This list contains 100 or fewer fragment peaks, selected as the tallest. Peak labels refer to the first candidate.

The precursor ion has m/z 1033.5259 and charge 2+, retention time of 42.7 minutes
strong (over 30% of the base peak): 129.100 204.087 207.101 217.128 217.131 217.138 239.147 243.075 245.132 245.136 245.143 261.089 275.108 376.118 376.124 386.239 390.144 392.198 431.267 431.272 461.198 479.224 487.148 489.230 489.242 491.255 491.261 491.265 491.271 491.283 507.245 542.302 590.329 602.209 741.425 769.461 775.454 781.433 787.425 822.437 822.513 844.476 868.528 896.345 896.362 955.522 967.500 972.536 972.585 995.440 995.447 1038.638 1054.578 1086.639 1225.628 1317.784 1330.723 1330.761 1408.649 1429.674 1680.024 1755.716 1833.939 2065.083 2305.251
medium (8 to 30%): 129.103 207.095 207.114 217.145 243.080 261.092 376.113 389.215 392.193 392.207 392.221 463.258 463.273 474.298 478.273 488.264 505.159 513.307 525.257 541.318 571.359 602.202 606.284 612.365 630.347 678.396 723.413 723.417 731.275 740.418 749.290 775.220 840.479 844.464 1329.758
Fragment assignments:
431.267 → y4
787.425 → y7
844.464 → y8
972.536 → y9
1317.784 → y12
781.433 → y14^2
261.089 → b2
390.144 → b3
505.159 → b4
602.209 → b5
749.290 → b6
896.345 → b7
995.440 → b8
1408.649 → b12
967.500 → b17^2
542.302 → y5-17
955.522 → y9-17
478.273 → y9-17^2
1054.578 → y10-17
243.080 → b2-18
487.148 → b4-18
731.275 → b6-18
376.118 → int MED
392.198 → int PFF
491.265 → int PFFV
590.329 → int PFFVV
Possible identities:
1. (ac)-SMEDPFFVVKGEVQKAVN | almost certain
Precursor mass error: +8.8 ppm
Matched intensity: 27%
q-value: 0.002
Source protein: Syntaxin-6 (STX6, O43752)
Position in protein: 2-19
Precursor neutral mass: 2065.037 Da

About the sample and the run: Source organism: Homo sapiens. The peptides were measured without protease digestion. The peptides were measured on TripleTOF 5600.